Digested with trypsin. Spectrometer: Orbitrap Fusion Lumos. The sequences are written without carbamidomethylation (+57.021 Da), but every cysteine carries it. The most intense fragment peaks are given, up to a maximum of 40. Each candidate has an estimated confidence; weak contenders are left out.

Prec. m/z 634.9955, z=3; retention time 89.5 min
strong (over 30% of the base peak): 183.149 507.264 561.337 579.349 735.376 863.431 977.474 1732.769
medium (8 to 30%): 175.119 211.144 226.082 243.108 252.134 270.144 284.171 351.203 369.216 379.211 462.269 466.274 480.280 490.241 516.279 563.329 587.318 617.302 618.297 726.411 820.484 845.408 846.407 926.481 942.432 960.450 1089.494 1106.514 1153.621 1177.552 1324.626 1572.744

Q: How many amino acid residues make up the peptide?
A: Its length is 17 residues.

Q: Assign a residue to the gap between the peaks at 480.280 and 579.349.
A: A residue mass of 99.068, that of valine (V), matches the observed gap of 99.069.

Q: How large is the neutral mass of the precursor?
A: Mass (neutral) 1901.965 Da, computed as (m/z − 1.00728) × 3.

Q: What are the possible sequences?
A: PLPATVFAENQVEQGFR - 99%

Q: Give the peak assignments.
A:
* 175.12 = y1
* 183.15 = a2
* 211.14 = b2
* 243.11 = int NQ
* 252.13 = int PAT-H2O
* 270.14 = int PAT
* 379.21 = y3
* 462.27 = b5-H2O
* 480.28 = b5
* 490.24 = y4-NH3
* 507.26 = y4
* 516.28 = int PATVF
* 561.34 = b6-H2O
* 579.35 = b6
* 587.32 = int PATVFA
* 618.30 = y5-H2O
* 726.41 = b7
* 735.38 = y6
* 845.41 = y7-H2O
* 846.41 = y7-NH3
* 863.43 = y7
* 926.48 = b9
* 960.45 = y8-NH3
* 977.47 = y8
* 1089.49 = y9-NH3
* 1106.51 = y9
* 1177.55 = y10
* 1324.63 = y11

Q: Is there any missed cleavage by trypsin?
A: No site was missed.

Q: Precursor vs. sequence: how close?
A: m/z (calc) = 634.9951; error = +0.6 ppm.

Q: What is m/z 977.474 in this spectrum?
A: mz=977.474; ion=y8; description=the last 8 residues (NQVEQGFR), charge 1+

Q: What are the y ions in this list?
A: y1, y3, y4, y6, y7, y8, y9, y10 and y11.